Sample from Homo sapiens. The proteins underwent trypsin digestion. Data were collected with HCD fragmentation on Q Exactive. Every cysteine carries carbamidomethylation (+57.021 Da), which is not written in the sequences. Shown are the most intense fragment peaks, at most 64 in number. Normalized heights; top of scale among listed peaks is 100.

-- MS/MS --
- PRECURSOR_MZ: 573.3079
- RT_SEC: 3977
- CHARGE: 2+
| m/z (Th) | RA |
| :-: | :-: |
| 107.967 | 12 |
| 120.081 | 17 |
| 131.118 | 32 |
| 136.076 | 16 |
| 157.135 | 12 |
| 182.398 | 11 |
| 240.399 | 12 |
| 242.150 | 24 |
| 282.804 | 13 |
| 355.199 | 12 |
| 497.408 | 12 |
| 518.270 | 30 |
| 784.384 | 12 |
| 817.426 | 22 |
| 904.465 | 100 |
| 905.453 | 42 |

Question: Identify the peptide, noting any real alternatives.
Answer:
1) LQSWLYSSR(+6.02) | 99%

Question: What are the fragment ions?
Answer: 136.076 = immonium Y | 242.150 = b2 | 355.199 = y3 | 518.270 = y4 | 817.426 = y6 | 904.465 = y7

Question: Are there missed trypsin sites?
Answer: The peptide contains none.

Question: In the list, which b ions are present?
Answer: b2.

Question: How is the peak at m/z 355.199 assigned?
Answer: The peak at m/z 355.199 is assigned to y3, which represents the last 3 residues (SSR), charge 1+.

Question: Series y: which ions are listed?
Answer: y3, y4, y6 and y7.